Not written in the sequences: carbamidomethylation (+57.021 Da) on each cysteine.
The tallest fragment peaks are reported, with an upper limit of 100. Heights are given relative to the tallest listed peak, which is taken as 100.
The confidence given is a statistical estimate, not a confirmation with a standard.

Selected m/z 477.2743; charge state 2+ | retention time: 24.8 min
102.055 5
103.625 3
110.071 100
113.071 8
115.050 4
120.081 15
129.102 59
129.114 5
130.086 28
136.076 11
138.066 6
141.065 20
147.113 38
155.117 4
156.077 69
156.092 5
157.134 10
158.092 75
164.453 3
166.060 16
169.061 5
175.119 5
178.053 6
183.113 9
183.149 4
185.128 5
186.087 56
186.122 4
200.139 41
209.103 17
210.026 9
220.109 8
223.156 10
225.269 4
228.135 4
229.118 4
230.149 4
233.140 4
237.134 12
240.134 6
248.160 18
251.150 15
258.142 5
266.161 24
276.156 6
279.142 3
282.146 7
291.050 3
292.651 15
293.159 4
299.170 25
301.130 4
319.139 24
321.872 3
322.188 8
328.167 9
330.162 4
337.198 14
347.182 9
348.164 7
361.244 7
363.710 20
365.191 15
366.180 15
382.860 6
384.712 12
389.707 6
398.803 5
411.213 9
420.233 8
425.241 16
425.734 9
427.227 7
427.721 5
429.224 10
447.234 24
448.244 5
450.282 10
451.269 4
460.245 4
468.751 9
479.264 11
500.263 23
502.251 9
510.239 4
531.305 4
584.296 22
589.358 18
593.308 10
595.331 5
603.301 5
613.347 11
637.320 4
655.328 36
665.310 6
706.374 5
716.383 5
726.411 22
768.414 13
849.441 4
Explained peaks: 110.071 H immonium, 129.102 y1-H2O, 200.139 a2, 147.113 y1, 130.086 y1-NH3, 726.411 y6, 363.710 y6++, 248.160 y2, 589.358 y5, 365.191 b3, 337.198 a3, 479.264 int LHID, 593.308 b5, 347.182 b3-H2O, 348.164 b3-NH3, 361.244 y3, 230.149 y2-H2O, 228.135 b2
Top hit: NLHIDITK (strong, 90%)
Modifications: none; Chemical formula: C42H72N12O13; Explained intensity: 32%; Bonds covered: 5 of 7; Neutral mass: 952.534 Da

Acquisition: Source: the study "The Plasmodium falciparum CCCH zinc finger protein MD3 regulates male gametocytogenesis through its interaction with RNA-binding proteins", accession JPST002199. Recorded for this sample: organism: Plasmodium falciparum. The proteins had been digested by trypsin. The peptide ions were fragmented by HCD.